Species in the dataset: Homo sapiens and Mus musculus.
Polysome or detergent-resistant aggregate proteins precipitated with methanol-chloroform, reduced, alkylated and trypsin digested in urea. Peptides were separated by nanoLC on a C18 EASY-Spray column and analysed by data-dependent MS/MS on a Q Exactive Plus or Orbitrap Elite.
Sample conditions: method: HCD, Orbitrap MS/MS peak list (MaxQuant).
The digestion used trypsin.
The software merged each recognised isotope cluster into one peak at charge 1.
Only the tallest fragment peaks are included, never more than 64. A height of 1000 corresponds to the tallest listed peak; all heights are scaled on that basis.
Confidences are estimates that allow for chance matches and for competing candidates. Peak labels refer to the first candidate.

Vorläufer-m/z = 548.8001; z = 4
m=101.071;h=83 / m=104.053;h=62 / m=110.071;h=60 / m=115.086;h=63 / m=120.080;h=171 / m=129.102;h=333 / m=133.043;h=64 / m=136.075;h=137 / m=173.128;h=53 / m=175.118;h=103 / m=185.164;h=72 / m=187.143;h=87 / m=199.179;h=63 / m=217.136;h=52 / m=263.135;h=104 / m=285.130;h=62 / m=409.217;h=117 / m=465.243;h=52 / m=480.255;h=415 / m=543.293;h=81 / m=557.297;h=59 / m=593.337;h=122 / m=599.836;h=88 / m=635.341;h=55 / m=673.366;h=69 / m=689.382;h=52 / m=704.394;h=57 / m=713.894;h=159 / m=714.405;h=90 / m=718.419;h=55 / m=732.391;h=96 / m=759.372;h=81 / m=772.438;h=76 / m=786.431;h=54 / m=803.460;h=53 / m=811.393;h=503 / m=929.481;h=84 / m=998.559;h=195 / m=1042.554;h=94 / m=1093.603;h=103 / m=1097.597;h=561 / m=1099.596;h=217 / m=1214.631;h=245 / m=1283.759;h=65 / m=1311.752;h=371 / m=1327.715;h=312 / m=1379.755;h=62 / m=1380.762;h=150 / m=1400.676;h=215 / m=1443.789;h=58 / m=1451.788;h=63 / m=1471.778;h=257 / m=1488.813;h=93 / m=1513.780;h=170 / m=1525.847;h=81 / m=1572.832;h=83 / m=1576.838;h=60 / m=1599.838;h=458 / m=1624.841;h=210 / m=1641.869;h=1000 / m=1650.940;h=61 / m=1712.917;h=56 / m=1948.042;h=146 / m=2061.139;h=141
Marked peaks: y1 = 175.118 | y3 = 409.217 | y4 = 480.255 | y5 = 593.337 | y16 = 1948.042 | y17 = 2061.139 | b9^2 = 543.293 | b10^2 = 599.836 | b11 = 1311.752 | b12 = 1471.778 | b13 = 1599.838 | b14 = 1712.917 | a2 = 217.136 | a11 = 1283.759 | a12 = 1443.789 | imm Q = 101.071 | imm M = 104.053 | imm C(cam) = 133.043 | imm Y = 136.075
Best match: MIVRVTNRDIIC[+57.0215]QIAYAR (confidence 0.99)
Modifications: carbamidomethylation on C12
Precursor error: -0.2 ppm
Matched intensity: 30%
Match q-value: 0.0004